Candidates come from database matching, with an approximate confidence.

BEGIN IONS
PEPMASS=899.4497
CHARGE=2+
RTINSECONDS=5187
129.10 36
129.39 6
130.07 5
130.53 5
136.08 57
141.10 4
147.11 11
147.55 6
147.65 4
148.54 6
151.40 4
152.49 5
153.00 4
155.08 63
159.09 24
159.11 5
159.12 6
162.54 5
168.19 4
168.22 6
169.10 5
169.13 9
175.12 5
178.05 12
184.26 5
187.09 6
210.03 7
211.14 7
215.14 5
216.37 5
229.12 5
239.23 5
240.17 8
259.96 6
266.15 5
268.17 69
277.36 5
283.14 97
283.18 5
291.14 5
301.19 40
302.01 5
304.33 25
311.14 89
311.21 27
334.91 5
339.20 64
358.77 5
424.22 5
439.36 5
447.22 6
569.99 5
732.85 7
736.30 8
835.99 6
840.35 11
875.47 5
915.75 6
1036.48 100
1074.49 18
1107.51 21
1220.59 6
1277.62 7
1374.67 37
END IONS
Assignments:
y1-H2O: 129.10
imm(Y): 136.08
int(AP-CO): 141.10
y1: 147.11
int(PG): 155.08
int(AP): 169.10
int(LP): 211.14
int(LPG): 268.17
a2: 283.14
y3-H2O: 283.18
y3: 301.19
b2: 311.14
int(PGLA): 339.20
b3: 424.22
int(PVSY): 447.22
y6-NH3: 736.30
y7: 840.35
y9: 1036.48
y10: 1107.51
y11: 1220.59
y12: 1277.62
y13: 1374.67
Possible peptides:
#1 FYLPGLAPVSYC[Carbamidomethyl]EPGK [99%]
PTMs: carbamidomethylation on C12 | Calculated mass: 1796.8807 Da | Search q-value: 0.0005 | Precursor neutral mass: 1796.885 Da | Specificity: one end was not made by the enzyme

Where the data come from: The enzyme used for digestion was trypsin. Acquisition was done on Q Exactive.